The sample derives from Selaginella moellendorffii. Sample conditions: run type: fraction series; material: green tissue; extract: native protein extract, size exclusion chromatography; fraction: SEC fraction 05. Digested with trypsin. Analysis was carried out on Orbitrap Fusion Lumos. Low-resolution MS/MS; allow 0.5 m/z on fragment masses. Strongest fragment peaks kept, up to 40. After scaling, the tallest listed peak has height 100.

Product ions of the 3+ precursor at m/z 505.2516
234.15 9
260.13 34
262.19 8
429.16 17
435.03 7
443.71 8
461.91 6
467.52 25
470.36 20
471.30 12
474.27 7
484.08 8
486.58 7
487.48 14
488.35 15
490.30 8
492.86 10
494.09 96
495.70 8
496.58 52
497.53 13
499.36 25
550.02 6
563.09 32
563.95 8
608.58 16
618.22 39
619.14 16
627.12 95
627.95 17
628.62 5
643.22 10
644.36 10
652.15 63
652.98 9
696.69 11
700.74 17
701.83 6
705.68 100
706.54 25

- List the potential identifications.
  NFQTHPDVNNSIK (0.98)

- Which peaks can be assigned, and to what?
  234.15 a2, 260.13 y2, 262.19 b2, 443.71 y8(2+), 467.52 y12(3+), 470.36 b8(2+), 474.27 b4-17, 499.36 prec-18(3+), 563.09 y10(2+), 627.12 y11(2+), 700.74 y12(2+)

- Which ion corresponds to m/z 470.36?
  m/z 470.36 represents b8(2+), namely the first 8 residues (NFQTHPDV), charge 2+.